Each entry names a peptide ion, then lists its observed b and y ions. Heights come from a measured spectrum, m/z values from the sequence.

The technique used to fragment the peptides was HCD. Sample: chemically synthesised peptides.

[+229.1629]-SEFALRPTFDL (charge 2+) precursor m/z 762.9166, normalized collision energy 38
132.102 18 y1
247.129 71 y2
317.202 178 b1
394.197 36 y3
446.245 303 b2
467.271 375 b6++
566.322 71 b8++
592.298 196 y5
593.313 268 b3
639.856 89 b9++
664.350 535 b4
697.369 999 b10++
748.399 89 y6
777.434 250 b5
861.483 36 y7
932.520 71 y8
933.536 71 b6
1079.588 143 y9
1208.631 71 y10

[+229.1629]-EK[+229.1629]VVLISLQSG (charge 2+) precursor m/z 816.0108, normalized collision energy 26
404.214 240 y4
491.246 260 y5
514.349 370 b5++
570.891 739 b6++
604.330 90 y6
614.407 290 b7++
717.414 70 y7
778.495 999 b10++
914.608 190 b4
1027.692 210 b5
1140.776 260 b6
1227.808 140 b7

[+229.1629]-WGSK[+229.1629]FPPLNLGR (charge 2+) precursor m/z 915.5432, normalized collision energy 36
175.119 310 y1
232.140 90 y2
345.224 50 y3
416.250 340 b1
459.267 180 y4
560.303 120 b3
581.345 120 b6++
635.895 80 y9++
669.404 70 y6
679.411 70 y10++
686.413 150 b8++
707.922 250 y11++
743.435 999 b9++
766.457 849 y7
799.977 170 b10++
828.487 160 b11++
913.525 350 y8
917.561 430 b4
1064.629 529 b5
1258.735 70 b7
1270.783 100 y9
1414.837 410 y11

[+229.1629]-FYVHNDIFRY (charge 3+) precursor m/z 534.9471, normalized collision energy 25
182.081 20 y1
338.182 20 y2
377.239 30 b1
388.718 999 b4++
414.206 20 y6++
445.740 549 b5++
482.735 509 y7++
485.251 220 y3
503.253 589 b6++
532.270 30 y8++
540.302 260 b2
559.795 150 b7++
598.335 300 y4
613.801 20 y9++
633.329 30 b8++
639.370 959 b3
713.362 390 y5
776.429 60 b4
827.405 789 y6
964.464 30 y7

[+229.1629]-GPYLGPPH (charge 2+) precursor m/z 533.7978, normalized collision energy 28
156.077 110 y1
253.130 230 y2
287.192 40 b1
350.182 310 y3
407.204 160 y4
520.288 30 y5
547.308 160 b3
660.392 180 b4
717.413 999 b5
814.466 70 b6

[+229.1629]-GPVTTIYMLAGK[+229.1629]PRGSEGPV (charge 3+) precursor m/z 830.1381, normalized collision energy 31
215.139 210 y2
272.160 100 y3
287.192 260 b1
483.313 90 b3
578.338 50 y9++
584.361 70 b4
606.849 170 y10++
642.367 200 y11++
685.408 210 b5
698.909 150 y12++
764.429 90 y13++
798.410 370 y8
846.002 999 b12++
902.503 40 y15++
953.027 40 y16++
961.556 250 b7
1003.551 60 y17++
1092.596 140 b8
1101.611 200 y19++
1109.127 30 b17++
1137.638 80 b18++
1212.690 230 y10
1276.717 50 b10
1283.727 200 y11
1396.811 100 y12
1690.915 40 y14

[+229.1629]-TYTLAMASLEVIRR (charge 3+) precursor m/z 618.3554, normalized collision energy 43
175.119 939 y1
222.656 20 y3++
272.190 180 y4++
331.218 250 b1
336.711 80 y5++
393.253 80 y6++
436.769 130 y7++
444.304 70 y3
472.288 100 y8++
494.281 280 b2
537.808 60 y9++
543.373 130 y4
573.327 50 y10++
595.329 889 b3
629.869 60 y11++
672.415 110 y5
708.413 749 b4
761.924 60 y13++
779.450 999 b5
785.499 50 y6
839.974 60 b13++
872.531 90 y7
910.491 170 b6
943.568 90 y8
981.528 70 b7
1068.560 40 b8
1074.609 30 y9
1145.646 40 y10
1310.686 20 b10

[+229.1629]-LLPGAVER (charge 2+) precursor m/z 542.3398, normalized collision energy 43
175.119 929 y1
304.162 80 y2
314.674 30 y6++
343.254 999 b1
403.230 30 y3
456.338 669 b2
474.267 30 y4
531.289 80 y5
610.413 330 b4
628.341 529 y6
681.450 380 b5
741.425 230 y7
780.518 70 b6

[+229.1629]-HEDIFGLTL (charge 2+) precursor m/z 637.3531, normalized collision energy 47
132.102 80 y1
233.150 120 y2
362.695 20 b4++
367.229 220 b1
496.272 130 b2
611.299 999 b3
724.383 140 b4
871.451 50 b5
928.473 50 b6

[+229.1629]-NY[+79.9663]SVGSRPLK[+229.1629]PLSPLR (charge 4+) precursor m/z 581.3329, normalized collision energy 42
175.119 999 y1
344.213 210 b1
385.256 120 y3
472.288 110 y4
498.322 50 y11+++
517.330 160 y12+++
520.345 130 y7++
537.253 220 b7++
547.636 250 b10+++
550.352 40 y13+++
579.363 40 y14+++
579.987 20 b11+++
585.372 60 y5
587.243 180 b2
617.681 130 b12+++
625.413 799 y9++
642.321 30 b9++
646.692 260 b13+++
660.373 50 y15+++
674.275 320 b3
682.425 490 y6
716.738 180 b15+++
773.343 130 b4
775.491 60 y12++
830.365 100 b5
868.541 50 y14++
990.056 30 y15++

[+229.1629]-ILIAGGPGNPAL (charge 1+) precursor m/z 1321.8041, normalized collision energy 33
203.139 10 y2
300.192 260 y3
343.254 420 b1
414.235 30 y4
456.338 889 b2
568.309 200 y6
569.422 999 b3
625.330 120 y7
640.460 819 b4
682.352 80 y8
697.481 490 b5
753.389 50 y9
754.502 709 b6
851.555 10 b7
866.473 10 y10
908.577 170 b8
979.557 10 y11
1022.620 989 b9
1119.672 40 b10
1190.709 110 b11

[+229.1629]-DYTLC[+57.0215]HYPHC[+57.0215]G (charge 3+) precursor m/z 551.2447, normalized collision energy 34
236.070 929 y2
345.197 500 b1
373.129 539 y3
385.656 150 y6++
465.671 90 y7++
470.182 719 y4
508.260 350 b2
510.245 709 b6++
591.776 360 b7++
609.308 999 b3
633.245 100 y5
640.303 80 b8++
708.832 180 b9++
722.392 669 b4
770.304 110 y6
882.423 689 b5
1019.482 130 b6
1182.545 130 b7

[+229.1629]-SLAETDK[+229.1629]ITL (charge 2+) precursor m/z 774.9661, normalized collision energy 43
233.150 20 y2
317.202 999 b1
346.234 30 y3
430.286 500 b2
501.323 390 b3
602.353 280 b7++
630.366 330 b4
658.895 50 b8++
703.492 230 y4
709.419 20 b9++
731.414 90 b5
818.518 40 y5
846.441 480 b6
919.566 70 y6
1048.609 90 y7
1119.646 40 y8
1232.730 20 y9

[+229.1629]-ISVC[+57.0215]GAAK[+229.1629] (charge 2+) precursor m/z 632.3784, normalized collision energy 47
343.254 779 b1
376.276 569 y1
430.286 999 b2
447.313 380 y2
518.350 150 y3
529.355 190 b3
575.371 260 y4
689.385 190 b4
735.402 290 y5
746.407 220 b5
817.444 140 b6
834.471 60 y6
921.503 130 y7